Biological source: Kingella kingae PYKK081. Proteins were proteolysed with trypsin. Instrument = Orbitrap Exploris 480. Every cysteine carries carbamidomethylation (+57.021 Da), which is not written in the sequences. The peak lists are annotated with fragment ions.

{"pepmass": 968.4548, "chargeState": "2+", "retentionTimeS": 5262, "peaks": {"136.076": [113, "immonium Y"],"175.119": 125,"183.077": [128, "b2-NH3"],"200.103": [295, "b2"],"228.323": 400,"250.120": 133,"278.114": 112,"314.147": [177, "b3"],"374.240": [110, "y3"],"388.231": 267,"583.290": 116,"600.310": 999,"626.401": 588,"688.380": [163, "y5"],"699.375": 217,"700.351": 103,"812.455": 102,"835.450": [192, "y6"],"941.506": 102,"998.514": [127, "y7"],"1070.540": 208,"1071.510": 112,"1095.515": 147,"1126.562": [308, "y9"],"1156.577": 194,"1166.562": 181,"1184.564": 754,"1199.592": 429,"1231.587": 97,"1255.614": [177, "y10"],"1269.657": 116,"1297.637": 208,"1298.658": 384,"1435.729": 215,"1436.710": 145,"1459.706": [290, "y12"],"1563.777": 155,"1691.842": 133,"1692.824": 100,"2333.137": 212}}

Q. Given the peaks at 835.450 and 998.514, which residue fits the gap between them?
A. Peak-to-peak difference 163.064; matches tyrosine (Y), residue mass 163.063.

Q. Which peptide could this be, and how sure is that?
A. AQNYGFEGAYFWQNIK
Posterior probability: 99%
Also possible: none in contention
Likely co-fragmented peptide: ISDNRNPTASGALIEDGENLLQQHVEEEIVPDNVR, charge 4, m/z 968.73; its peaks: 175.119 y1, 388.231 y3, 600.310 y5, 699.375 y6, 941.506 y8, 1184.564 b12, 1199.592 y10, 1298.658 y11, 1435.729 y12, 1563.777 y13, 1691.842 y14, 2333.137 y20